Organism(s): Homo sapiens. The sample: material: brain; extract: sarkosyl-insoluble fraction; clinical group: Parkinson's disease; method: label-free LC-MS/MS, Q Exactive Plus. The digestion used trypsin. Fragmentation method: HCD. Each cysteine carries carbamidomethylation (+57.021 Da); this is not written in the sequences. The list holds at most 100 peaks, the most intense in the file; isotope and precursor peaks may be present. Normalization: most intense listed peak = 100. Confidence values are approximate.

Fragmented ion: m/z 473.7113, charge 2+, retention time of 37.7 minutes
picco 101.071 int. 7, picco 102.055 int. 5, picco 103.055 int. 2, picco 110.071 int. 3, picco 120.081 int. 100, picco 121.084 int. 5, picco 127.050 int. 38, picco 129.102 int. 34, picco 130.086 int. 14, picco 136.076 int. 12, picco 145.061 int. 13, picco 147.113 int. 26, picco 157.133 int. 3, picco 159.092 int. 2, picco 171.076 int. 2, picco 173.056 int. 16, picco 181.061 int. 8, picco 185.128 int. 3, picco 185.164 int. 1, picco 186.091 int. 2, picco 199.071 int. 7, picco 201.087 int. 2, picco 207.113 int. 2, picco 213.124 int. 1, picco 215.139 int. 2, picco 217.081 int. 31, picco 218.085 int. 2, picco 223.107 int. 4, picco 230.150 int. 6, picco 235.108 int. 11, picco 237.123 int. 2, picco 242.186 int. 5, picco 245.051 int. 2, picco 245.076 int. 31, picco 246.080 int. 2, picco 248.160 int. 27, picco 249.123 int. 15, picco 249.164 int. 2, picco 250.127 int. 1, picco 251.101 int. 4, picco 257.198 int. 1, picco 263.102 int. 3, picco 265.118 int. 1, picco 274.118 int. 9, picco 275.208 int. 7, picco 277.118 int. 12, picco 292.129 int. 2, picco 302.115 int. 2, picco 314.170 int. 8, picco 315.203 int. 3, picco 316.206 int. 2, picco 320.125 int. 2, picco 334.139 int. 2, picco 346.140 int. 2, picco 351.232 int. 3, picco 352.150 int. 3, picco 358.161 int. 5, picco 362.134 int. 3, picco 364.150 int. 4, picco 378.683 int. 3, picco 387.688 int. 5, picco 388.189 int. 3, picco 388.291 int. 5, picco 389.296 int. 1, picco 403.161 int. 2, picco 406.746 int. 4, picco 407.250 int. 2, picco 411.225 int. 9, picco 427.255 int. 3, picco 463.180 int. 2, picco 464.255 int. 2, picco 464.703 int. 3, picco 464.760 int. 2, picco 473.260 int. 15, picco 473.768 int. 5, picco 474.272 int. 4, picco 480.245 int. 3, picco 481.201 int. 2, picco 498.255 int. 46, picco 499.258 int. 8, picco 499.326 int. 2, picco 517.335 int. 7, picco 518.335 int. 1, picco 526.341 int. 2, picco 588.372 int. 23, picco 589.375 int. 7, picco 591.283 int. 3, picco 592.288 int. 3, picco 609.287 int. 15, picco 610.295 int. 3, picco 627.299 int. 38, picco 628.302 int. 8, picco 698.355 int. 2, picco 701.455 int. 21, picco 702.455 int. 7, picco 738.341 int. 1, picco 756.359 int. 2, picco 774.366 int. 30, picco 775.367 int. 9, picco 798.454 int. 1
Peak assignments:
147.113 y1
248.160 y2
411.225 y3
498.255 y4
627.299 y5
774.366 y6
387.688 y6²⁺
173.056 b2
320.125 b3
129.102 y1-H2O
130.086 y1-NH3
230.150 y2-H2O
480.245 y4-H2O
609.287 y5-H2O
756.359 y6-H2O
378.683 y6-H2O²⁺
302.115 b3-H2O
145.061 a2
292.129 a3
464.703 precursor-H2O²⁺
199.071 int. ES-H2O
217.081 int. ES
223.107 int. SY-CO
235.108 int. DF-CO
237.123 int. YT-CO
249.123 int. FE-CO
251.101 int. SY
263.102 int. DF
265.118 int. YT
277.118 int. FE
334.139 int. SYT-H2O
346.140 int. FES-H2O
352.150 int. SYT
364.150 int. FES
102.055 immonium E
120.081 immonium F
136.076 immonium Y
121.084 immonium F iso1
218.085 int. ES iso1
249.164 y2 iso1
250.127 int. FE-CO iso1
388.189 y6²⁺ iso1
499.258 y4 iso1
610.295 y5-H2O iso1
628.302 y5 iso1
775.367 y6 iso1
Best hit: GDFESYTK
Confidence: 0.99
Mods: none
Formula: C42H59N9O16
Theoretical neutral mass: 945.4080 Da
Explained intensity: 66%
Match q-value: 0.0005
Protein: Calcium/calmodulin-dependent protein kinase type II subunit alpha (CAMK2A, Q9UQM7)
Protein positions: 364-371
Organism: Homo sapiens
Neutral mass: 945.408 Da
Termini: one end was not made by the enzyme
Residues the ladder does not order: G1-D2